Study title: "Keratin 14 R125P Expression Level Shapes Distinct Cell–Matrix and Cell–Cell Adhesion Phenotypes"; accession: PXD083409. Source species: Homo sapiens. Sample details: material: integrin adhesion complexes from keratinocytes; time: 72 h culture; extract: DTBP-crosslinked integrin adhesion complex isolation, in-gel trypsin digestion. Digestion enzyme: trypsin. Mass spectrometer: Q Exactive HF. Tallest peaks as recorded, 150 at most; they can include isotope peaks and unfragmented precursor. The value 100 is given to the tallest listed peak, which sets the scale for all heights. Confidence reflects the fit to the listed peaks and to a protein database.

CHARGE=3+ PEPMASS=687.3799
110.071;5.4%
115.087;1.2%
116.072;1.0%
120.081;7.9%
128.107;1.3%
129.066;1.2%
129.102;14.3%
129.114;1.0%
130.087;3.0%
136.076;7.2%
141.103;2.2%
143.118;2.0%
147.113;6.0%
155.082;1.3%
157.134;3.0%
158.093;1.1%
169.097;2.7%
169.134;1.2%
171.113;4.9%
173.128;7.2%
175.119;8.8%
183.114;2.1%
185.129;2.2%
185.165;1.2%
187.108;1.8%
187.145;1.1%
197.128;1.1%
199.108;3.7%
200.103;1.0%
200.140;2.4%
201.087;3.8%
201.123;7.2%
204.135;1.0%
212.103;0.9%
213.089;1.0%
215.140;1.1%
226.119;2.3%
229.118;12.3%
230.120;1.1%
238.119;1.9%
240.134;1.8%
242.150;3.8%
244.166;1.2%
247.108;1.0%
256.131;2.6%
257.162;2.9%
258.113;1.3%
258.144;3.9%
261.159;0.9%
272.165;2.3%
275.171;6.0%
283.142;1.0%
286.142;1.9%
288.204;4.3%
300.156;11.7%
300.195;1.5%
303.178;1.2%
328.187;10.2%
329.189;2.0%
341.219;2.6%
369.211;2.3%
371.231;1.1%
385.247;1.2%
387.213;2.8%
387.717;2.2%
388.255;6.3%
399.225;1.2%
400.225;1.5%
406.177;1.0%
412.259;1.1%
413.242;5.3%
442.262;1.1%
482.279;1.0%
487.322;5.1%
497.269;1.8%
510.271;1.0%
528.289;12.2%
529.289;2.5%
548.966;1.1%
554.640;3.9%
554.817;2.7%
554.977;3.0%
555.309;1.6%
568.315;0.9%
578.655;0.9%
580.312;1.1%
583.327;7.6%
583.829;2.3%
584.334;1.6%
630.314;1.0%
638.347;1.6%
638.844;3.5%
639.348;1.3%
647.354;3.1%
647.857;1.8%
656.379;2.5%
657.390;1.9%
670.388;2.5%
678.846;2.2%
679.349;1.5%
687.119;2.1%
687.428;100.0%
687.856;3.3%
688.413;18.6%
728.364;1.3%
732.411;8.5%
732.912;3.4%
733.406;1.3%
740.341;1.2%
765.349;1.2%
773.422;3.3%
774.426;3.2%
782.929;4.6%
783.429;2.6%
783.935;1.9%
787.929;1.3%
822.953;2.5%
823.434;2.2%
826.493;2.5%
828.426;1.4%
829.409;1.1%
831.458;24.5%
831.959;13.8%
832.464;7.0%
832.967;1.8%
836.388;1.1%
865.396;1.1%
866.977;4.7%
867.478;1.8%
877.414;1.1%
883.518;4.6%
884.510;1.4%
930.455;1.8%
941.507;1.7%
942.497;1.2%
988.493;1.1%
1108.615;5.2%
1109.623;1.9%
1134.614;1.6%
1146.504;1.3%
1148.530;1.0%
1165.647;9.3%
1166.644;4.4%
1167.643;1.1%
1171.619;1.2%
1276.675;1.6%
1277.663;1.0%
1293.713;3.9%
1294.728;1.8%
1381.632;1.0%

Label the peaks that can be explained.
{"831.458": "y17 2+", "831.959": "y17 2+ M+1", "229.118": "b2", "528.289": "y5", "328.187": "b3", "1165.647": "y12", "175.119": "y1", "732.411": "y15 2+", "583.327": "y12 2+", "201.123": "a2", "832.464": "y17 2+ M+2", "1108.615": "y11", "171.113": "int VA", "866.977": "y18 2+", "782.929": "y16 2+", "883.518": "y9", "1166.644": "y12 M+1", "1293.713": "y13", "242.150": "int LQ", "199.108": "int PT", "638.844": "y13-NH3 2+", "732.912": "y15 2+ M+1", "647.354": "y13 2+", "169.097": "int AP", "554.817": "y11 2+", "783.429": "y16 2+ M+1", "256.131": "y5-NH3 2+", "826.493": "y8", "822.953": "y17-NH3 2+", "529.289": "y5 M+1", "656.379": "y6", "369.211": "int VAPT", "226.119": "int PQ", "583.829": "y12 2+ M+1", "141.103": "int AP-CO", "143.118": "int VA-CO", "329.189": "b3 M+1", "783.935": "y16 2+ M+2", "1109.623": "y11 M+1", "286.142": "int DVA", "832.967": "y17 2+ M+3", "647.857": "y13 2+ M+1", "497.269": "int PTGLQ", "867.478": "y18 2+ M+1", "584.334": "y12 2+ M+2", "1276.675": "y13-NH3", "300.195": "a3", "155.082": "int GP", "639.348": "y13-NH3 2+ M+1", "303.178": "y3", "399.225": "b4", "129.066": "int GA", "158.093": "y1-NH3", "442.262": "y9 2+", "371.231": "a4", "230.120": "b2 M+1", "1167.643": "y12 M+2", "283.142": "int QGP", "129.114": "imm R"}

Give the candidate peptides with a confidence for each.
LDVAPTGLQGPQGGLKPQGAR
Probability: 99%